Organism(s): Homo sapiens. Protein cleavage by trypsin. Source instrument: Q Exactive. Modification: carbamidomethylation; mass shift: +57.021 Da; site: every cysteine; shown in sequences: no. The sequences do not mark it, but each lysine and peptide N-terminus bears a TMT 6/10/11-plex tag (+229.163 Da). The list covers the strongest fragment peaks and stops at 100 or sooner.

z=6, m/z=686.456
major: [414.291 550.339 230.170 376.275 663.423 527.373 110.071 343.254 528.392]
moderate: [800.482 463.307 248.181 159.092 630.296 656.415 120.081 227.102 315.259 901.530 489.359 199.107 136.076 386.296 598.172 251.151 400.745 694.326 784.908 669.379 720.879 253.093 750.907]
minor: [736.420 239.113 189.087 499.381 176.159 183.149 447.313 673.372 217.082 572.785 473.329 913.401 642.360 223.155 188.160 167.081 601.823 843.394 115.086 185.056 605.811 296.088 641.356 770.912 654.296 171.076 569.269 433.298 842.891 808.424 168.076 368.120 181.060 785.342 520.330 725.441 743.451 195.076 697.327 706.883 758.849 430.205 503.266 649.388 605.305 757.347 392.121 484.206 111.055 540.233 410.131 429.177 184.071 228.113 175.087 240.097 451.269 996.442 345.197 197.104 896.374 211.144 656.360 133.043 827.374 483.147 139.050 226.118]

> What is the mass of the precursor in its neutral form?
Taking the proton mass 1.00728 off the m/z and then multiplying by 6 gives 4112.692 Da.

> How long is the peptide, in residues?
31 residues long.

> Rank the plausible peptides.
IALESEGRPEEQM[Oxidation]ES[Phospho]DNCS[Phospho]GGDDDWTHLSSK [0.98]

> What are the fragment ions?
110.071 Imm-H
133.043 Imm-C(cam)
159.092 Imm-W
189.087 int. ES-CO
199.107 int. PE-CO
217.082 int. ES
223.155 y2-H2O++
227.102 int. PE
230.170 cleaved tag
239.113 int. TH
251.151 int. HL
315.259 a1
343.254 b1
376.275 y1
386.296 a2
400.745 y5++
414.291 b2
430.205 int. SEGR
451.269 y6++
463.307 y2
484.206 int. PEEQ
499.381 a3
527.373 b3
550.339 y3
601.823 y8++
656.360 b10++
656.415 b4
663.423 y4
720.879 b11++
725.441 b5-H2O
743.451 b5
784.908 b12++
800.482 y5
901.530 y6

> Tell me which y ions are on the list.
y1, y2, y3, y4, y5, y6 and y8.

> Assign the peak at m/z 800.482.
The ion y5 gives the peak at m/z 800.482; it corresponds to the last 5 residues (HLSSK), charge 1+.